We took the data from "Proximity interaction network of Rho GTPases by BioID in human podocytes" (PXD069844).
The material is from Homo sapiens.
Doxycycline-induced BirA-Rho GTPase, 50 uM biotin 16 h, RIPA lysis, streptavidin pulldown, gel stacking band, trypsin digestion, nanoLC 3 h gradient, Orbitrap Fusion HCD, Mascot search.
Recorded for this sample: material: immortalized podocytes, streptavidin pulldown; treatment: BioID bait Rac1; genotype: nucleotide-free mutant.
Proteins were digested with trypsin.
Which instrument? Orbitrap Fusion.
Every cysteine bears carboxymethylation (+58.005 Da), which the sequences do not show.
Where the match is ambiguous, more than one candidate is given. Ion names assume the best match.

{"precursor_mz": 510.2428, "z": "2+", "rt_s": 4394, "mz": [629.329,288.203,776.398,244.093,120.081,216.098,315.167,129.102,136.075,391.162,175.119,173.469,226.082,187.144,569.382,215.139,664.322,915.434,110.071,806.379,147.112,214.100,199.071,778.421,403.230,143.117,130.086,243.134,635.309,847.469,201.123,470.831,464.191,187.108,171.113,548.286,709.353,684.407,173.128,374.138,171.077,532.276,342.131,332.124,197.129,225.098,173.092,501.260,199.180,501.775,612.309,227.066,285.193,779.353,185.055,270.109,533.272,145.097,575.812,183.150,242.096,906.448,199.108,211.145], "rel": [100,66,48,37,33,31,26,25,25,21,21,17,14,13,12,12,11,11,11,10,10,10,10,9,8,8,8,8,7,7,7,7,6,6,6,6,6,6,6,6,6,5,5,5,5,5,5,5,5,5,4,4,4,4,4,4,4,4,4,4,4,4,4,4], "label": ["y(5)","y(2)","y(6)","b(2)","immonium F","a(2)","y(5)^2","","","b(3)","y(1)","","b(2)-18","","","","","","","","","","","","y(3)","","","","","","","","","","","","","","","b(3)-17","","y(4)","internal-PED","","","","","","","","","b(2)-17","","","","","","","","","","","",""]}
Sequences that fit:
1) NEFPEDLR (prob. 99%)
Modifications: none
Chemical formula: C44H66N12O16
Calculated monoisotopic mass: 1018.4720 Da
Precursor error: -0.9 ppm
Share of listed intensity explained: 53%
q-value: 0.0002
Taxon: Homo sapiens
Neutral mass: 1018.471 Da